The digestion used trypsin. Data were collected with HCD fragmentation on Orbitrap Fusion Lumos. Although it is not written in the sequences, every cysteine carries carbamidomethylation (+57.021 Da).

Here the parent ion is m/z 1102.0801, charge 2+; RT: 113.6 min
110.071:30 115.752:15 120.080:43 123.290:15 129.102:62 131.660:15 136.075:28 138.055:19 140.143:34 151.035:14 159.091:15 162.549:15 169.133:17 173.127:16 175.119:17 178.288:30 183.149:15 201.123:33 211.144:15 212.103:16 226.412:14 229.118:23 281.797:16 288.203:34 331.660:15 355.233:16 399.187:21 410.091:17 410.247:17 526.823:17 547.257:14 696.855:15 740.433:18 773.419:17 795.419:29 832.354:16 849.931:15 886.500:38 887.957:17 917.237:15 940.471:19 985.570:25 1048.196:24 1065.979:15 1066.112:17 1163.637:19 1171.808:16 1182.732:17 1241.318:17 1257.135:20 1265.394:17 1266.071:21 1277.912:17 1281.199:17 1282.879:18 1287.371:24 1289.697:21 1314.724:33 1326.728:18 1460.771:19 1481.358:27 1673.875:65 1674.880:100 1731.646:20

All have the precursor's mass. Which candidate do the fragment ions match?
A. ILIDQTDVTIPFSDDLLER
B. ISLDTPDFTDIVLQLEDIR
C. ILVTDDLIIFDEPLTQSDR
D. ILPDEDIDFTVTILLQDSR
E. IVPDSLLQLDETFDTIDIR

Result: B, ISLDTPDFTDIVLQLEDIR.

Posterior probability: 99%
Peak annotations: 120.080 Imm-F, 173.127 a2, 175.119 y1, 201.123 b2, 288.203 y2, 355.233 LQL internal, 773.419 y6, 886.500 y7, 887.957 y15^2, 985.570 y8, 1314.724 y11, 1673.875 y14, 1674.880 y14 isotope